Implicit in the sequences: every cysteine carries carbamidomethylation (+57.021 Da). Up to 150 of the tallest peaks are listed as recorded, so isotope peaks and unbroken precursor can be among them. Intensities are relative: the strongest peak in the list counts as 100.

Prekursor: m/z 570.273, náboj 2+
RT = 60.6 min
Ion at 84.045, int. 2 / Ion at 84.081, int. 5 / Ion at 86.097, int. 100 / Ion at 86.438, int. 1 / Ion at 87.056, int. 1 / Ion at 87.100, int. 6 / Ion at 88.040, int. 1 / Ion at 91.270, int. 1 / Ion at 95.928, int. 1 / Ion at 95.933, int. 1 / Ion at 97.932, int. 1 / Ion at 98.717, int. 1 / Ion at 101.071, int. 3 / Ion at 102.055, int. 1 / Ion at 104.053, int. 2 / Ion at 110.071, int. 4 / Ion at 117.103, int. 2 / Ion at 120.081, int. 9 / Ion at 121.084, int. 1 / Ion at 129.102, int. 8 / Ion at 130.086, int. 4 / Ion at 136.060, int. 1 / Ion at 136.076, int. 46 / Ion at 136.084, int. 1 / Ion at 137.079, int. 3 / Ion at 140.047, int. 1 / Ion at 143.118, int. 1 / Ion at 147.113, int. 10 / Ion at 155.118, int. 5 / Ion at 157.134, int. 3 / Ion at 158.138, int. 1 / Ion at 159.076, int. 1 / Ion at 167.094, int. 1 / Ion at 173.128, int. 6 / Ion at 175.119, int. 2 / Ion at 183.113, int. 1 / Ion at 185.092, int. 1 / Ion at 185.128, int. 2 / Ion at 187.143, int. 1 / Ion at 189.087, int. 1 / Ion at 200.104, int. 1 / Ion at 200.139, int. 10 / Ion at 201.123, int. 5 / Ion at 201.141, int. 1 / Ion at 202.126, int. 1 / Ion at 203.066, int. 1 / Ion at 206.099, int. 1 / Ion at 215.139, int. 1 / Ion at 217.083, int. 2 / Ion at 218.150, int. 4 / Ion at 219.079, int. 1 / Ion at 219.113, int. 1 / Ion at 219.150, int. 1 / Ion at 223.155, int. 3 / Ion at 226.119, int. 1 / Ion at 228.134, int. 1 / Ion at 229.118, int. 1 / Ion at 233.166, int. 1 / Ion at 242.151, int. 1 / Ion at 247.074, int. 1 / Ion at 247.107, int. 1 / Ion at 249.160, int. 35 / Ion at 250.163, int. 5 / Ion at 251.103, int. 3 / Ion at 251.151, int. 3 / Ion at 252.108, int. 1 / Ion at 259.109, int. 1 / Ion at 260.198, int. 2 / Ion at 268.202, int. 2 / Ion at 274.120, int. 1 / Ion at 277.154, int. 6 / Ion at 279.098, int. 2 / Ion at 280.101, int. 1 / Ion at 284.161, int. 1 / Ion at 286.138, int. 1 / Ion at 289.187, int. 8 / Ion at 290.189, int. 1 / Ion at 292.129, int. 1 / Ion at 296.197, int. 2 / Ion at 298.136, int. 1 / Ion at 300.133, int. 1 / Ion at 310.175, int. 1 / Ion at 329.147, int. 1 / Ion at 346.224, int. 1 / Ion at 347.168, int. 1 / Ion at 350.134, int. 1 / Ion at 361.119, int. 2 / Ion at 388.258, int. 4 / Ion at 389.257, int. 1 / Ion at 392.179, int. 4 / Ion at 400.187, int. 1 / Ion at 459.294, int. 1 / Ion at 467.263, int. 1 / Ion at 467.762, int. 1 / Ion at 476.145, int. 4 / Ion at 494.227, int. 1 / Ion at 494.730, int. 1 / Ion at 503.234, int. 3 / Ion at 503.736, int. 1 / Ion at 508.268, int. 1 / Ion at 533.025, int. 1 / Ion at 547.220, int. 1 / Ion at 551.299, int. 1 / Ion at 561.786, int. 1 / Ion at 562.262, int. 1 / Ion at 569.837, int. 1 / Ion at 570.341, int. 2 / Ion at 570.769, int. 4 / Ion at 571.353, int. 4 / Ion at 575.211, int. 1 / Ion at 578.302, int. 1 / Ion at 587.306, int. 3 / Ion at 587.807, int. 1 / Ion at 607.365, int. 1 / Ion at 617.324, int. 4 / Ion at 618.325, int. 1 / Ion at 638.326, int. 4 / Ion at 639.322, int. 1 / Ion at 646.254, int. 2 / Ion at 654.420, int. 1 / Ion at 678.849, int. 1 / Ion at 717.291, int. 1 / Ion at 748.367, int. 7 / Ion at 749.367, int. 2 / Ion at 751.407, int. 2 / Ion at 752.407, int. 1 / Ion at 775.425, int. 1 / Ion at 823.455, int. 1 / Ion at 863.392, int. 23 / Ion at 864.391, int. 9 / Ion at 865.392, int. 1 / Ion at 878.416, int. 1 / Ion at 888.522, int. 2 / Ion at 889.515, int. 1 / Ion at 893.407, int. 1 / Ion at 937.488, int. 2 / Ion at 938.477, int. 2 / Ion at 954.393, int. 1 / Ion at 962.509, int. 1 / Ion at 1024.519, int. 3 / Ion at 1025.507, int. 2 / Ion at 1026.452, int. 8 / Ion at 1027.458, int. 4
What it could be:
- IYDMNDVAAK | 99%
PTMs: none
Share of listed intensity explained: 72%
Cleavages seen: 8 of 9
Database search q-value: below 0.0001
Source protein: DUF1907 domain-containing protein (NEMVEDRAFT_v1g110650, A7SA42)
Protein's organism: Nematostella vectensis
Precursor neutral mass: 1138.531 Da
Peak assignments: 84.081 = K-NH3 immonium | 86.097 = L/I immonium | 87.056 = N immonium | 87.100 = L/I immonium isotope | 88.040 = D immonium | 104.053 = M immonium | 129.102 = y1-H2O | 130.086 = y1-NH3 | 136.076 = Y immonium | 137.079 = Y immonium isotope | 147.113 = y1 | 200.139 = y2-H2O | 201.123 = y2-NH3 | 201.141 = y2-H2O isotope | 202.126 = y2-NH3 isotope | 218.150 = y2 | 219.079 = internal DM-CO | 242.151 = internal VAA | 247.074 = internal DM | 249.160 = a2 | 250.163 = a2 isotope | 251.103 = internal YD-CO | 252.108 = internal YD-CO isotope | 277.154 = b2 | 279.098 = internal YD | 280.101 = internal YD isotope | 286.138 = internal DVA | 289.187 = y3 | 290.189 = y3 isotope | 329.147 = internal NDV | 361.119 = internal DMN | 388.258 = y4 | 392.179 = b3 | 476.145 = internal DMND | 617.324 = y6 | 618.325 = y6 isotope | 748.367 = y7 | 749.367 = y7 isotope | 863.392 = y8 | 864.391 = y8 isotope | 865.392 = y8 2nd isotope | 1026.452 = y9 | 1027.458 = y9 isotope

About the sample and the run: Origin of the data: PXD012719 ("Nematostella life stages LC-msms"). Species sampled: Nematostella vectensis. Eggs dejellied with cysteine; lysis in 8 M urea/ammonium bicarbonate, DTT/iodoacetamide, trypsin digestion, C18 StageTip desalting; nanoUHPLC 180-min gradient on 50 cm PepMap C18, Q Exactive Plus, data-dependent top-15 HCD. The enzyme used for digestion was trypsin. Fragmented by HCD.